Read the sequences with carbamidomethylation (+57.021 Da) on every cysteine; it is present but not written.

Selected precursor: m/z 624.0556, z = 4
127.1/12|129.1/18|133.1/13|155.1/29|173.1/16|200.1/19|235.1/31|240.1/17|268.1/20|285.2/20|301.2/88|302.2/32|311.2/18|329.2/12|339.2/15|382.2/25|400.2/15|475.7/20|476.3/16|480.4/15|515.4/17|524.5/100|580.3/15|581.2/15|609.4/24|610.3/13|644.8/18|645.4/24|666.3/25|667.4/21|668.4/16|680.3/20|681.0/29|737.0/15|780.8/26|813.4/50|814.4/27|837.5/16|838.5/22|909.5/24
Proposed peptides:
- EKEQCCVSLAAGLPHFSSGIFR (prob. 0.99)
Modifications: only the fixed ones
Formula: C108H169N31O33S2
Calculated monoisotopic mass: 2492.1940 Da
Intensity explained: 37%
Bond coverage: 10 of 21
Precursor neutral mass: 2492.193 Da
Order taken from the database: E1-Q4, C5-V7, G12-L13, S17-R22
Peak identities: 524.5: y9^2, 813.4: y7, 814.4: y7+i, 780.8: y15^2, 666.3: y6, 609.4: y11^2, 475.7: y8^2, 680.3: y13^2, 644.8: y12^2, 240.1: b2-H2O, 515.4: b4, 737.0: y14^2

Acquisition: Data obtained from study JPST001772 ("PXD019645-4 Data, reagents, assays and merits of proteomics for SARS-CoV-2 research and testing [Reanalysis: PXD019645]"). Enzymatic digestion was performed using trypsin. The peptides were measured on Orbitrap Fusion Lumos. Fragment masses are of low resolution, good to about 0.5 m/z.